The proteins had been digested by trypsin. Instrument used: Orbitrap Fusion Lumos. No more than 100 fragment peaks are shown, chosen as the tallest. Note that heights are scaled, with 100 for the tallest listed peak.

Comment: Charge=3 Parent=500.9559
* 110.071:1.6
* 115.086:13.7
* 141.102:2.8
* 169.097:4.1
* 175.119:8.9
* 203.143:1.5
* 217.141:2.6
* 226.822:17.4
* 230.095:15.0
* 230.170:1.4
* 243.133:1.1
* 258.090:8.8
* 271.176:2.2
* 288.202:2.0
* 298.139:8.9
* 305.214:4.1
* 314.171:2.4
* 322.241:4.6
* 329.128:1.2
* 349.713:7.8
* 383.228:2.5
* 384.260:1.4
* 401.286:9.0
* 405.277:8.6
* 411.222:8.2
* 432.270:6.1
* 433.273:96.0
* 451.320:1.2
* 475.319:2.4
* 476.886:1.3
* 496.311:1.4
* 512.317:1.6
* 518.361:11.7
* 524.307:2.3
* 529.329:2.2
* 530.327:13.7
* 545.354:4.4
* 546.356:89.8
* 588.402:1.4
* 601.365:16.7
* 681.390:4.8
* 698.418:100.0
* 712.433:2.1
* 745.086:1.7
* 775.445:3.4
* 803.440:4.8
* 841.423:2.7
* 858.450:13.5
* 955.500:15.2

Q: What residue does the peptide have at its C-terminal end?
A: Residue: arginine (R).

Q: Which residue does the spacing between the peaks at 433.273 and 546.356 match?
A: The separation is 113.083, consistent with leucine or isoleucine (L/I) at residue mass 113.084.

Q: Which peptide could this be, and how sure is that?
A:
1. [TMTpro]-QLPC[Carbamidomethyl]PAELLR (confident, 99%)

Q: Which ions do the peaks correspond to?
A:
175.119,y1
288.202,y2
401.286,y3
530.327,y4
601.365,y5
698.418,y6
349.713,y6²⁺
858.450,y7
955.500,y8
433.273,b1
546.356,b2
803.440,b4
271.176,y2-NH3
384.260,y3-NH3
512.317,y4-H2O
681.390,y6-NH3
841.423,y7-NH3
529.329,b2-NH3
405.277,a1
518.361,a2
775.445,a4
141.102,internal PA-CO
169.097,internal PA
230.095,internal PC[Carbamidomethyl]-CO
243.133,internal EL
258.090,internal PC[Carbamidomethyl]
298.139,internal PAE
314.171,internal AEL
329.128,internal C[Carbamidomethyl]PA
411.222,internal PAEL
524.307,internal PAELL
305.214,whole tag

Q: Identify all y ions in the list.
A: y1, y2, y3, y4, y5, y6, y7 and y8.

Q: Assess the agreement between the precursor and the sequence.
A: Since the calculated m/z is 500.9558, the error works out to +0.3 ppm.

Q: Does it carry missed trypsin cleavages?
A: Missed cleavages: none.